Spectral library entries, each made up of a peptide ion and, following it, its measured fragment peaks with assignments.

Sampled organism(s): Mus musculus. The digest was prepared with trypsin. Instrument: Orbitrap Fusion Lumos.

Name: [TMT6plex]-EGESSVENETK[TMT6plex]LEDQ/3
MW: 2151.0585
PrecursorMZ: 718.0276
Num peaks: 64
102.055 28 imm(E)
178.323 17
199.071 9 internal-ES-H2O
215.139 8 internal-LE-CO
217.082 19 internal-ES
226.082 22
227.066 15
230.170 67 tag ion
243.134 13 internal-LE
244.093 21 y2-H2O
245.077 35 y2-NH3
262.103 9 y2
313.244 9
338.098 9
342.163 24
351.169 10
356.109 9
358.161 16 internal-LED
359.213 13 b1
376.276 11
400.703 12
441.302 14 internal-TK[TMT6plex]-H2O
447.313 10
459.313 14 internal-TK[TMT6plex]
545.277 35 b3
572.397 11 internal-TK[TMT6plex]L
595.773 17
609.288 10
614.299 16 b4-H2O
632.309 32 b4
691.346 22
701.331 95 b5-H2O
701.439 18 internal-ETK[TMT6plex]L
707.036 16
715.419 18 internal-K[TMT6plex]LED
790.414 29 a6
800.399 22 b6-H2O
802.416 9
802.914 14
810.928 42
815.919 19 b11-H2O 2+
816.413 22 b11-NH3 2+
816.467 27
818.409 100 b6
824.925 96 b11 2+
844.462 8 y5-NH3
861.488 31 y5
867.469 17
881.467 27 b12 2+
919.456 11 a7
927.499 12
944.525 16 y6-H2O
945.510 26 y6-NH3
945.988 28 b13 2+
947.451 89 b7
962.535 48 y6
1003.501 24 b14 2+
1059.551 12
1061.494 19 b8
1073.567 10 y7-H2O
1091.578 11 y7
1188.595 13 y8-NH3
1190.536 9 b9
1205.620 14 y8
ID confidence: almost certain

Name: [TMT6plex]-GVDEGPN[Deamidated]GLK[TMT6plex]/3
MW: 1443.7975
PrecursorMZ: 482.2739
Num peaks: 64
102.055 4 imm(E)
143.118 2
155.082 3 internal-GP
167.082 3
173.149 1
178.326 1
213.087 14 internal-PN[Deamidated]
224.103 1
230.170 17 tag ion
242.114 2
245.077 2 internal-DE
248.181 1
259.197 1 a1
270.109 10 internal-GPN[Deamidated]
287.192 10 b1
298.174 2
306.663 3
312.172 1
315.669 1
326.169 1
331.255 1
335.174 2
337.187 13
355.198 3
358.265 10 a2
359.250 2 y1-NH3
370.729 3
375.273 2
376.276 78 y1
379.734 34 y5 2+
386.260 18 b2
394.209 3
403.287 4
408.245 1 y6 2+
429.303 4
441.214 1
455.360 2
489.360 31 y2
500.284 2
501.287 100 b3
545.379 2
546.382 58 y3
602.335 16 a4
612.320 1 b4-H2O
615.403 4
629.329 1
630.330 49 b4
641.346 5
643.361 2
643.398 10 y4-H2O
644.383 5 y4-NH3
651.330 2
659.357 10 a5
660.407 2
661.408 84 y4
669.341 18 b5-H2O
686.349 2
687.351 91 b5
740.450 3
758.462 5 y5
899.430 2 b7
928.457 3 a8
938.441 1 b8-H2O
956.452 6 b8
ID confidence: almost certain